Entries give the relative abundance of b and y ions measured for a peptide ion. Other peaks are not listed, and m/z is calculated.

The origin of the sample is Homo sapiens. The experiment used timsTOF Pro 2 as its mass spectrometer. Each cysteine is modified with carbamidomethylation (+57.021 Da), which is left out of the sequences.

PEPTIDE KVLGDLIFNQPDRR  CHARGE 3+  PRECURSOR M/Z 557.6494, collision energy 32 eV
[
331.220, 279 y2
466.738, 928 y7^2
579.823, 999 y9^2
626.387, 123 b6
665.847, 396 y11^2
722.389, 739 y12^2
771.923, 428 y13^2
]

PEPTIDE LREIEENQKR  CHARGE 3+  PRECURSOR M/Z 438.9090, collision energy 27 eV
[
303.214, 999 y2
399.235, 584 b3
431.272, 747 y3
512.319, 577 b4
545.315, 407 y4
641.362, 488 b5
674.358, 674 y5
770.404, 414 b6
884.447, 548 b7
]

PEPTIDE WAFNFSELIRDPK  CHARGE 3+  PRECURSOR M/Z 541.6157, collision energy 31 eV
[
258.124, 928 b2
405.192, 661 b3
479.272, 590 y8^2
515.294, 378 y4
519.235, 999 b4
683.362, 841 y11^2
718.880, 393 y12^2
741.462, 629 y6
870.504, 700 y7
957.536, 268 y8
1104.605, 417 y9
1218.648, 669 y10
]

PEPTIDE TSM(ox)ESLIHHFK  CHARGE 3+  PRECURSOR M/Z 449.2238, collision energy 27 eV
[
294.181, 342 y2
336.122, 235 b3
341.195, 652 y5^2
397.737, 455 y6^2
431.240, 732 y3
441.253, 760 y7^2
465.165, 483 b4
505.775, 774 y8^2
552.197, 356 b5
568.299, 427 y4
579.292, 657 y9^2
622.808, 319 y10^2
665.281, 413 b6
681.383, 999 y5
778.365, 216 b7
794.467, 258 y6
881.499, 605 y7
915.424, 160 b8
1010.542, 492 y8
1157.577, 211 y9
]